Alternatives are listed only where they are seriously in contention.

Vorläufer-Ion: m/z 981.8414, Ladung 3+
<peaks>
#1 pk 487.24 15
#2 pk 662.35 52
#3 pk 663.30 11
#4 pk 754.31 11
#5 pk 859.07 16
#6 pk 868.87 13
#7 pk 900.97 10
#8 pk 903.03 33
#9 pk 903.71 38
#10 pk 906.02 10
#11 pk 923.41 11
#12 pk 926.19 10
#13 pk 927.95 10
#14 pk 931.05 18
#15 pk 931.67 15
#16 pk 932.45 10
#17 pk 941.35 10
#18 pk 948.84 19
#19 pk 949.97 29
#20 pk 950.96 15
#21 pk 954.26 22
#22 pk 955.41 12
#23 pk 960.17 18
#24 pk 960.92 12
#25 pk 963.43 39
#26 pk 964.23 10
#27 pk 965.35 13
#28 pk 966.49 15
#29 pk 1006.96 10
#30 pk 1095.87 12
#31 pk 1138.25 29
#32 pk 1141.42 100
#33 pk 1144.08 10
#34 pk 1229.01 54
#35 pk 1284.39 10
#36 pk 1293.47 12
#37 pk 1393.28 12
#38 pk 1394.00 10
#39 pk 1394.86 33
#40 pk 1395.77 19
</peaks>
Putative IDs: {"(+229.16)-EQPAVVGLDSEEMERLPGDASQK(+229.16)": "fairly confident"}
Modifications: a TMT 6/10/11-plex tag on the N-terminus and a TMT 6/10/11-plex tag on K23; Molecular formula: C119[13C]8H209N31[15N]2O44S; Explained intensity: 44%; Bond coverage: 7 of 22; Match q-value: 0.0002; Protein: mRNA-decapping enzyme 1A (DCP1A, Q9NPI6); Position in protein: 230-252; Taxon: Homo sapiens
Interpreted peaks: 487.24 (b2), 662.35 (y4), 663.30 (y4 13C), 754.31 (b5), 903.71 (y14^2), 931.67 (y7), 960.92 (y15^2), 1006.96 (b16^2), 1095.87 (y18^2), 1141.42 (b19^2), 1229.01 (y21^2), 1284.39 (b22^2 or y22-H2O^2), 1293.47 (y22^2)

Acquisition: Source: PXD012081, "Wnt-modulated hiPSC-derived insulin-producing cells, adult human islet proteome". Organism(s): Homo sapiens. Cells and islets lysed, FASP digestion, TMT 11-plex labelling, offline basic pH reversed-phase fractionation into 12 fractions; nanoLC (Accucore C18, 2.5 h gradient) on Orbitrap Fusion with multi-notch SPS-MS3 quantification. Recorded for this sample: run type: fraction series; material: hiPSC-derived pancreatic endocrine cells and adult pancreatic islets (mixed in TMT pool); extract: basic pH reversed-phase peptide fraction. The peptides come from proteins digested with trypsin. The peptide ions were fragmented by CID; the mass spectrometer was Orbitrap Fusion. Fragment tolerance: 0.5 m/z.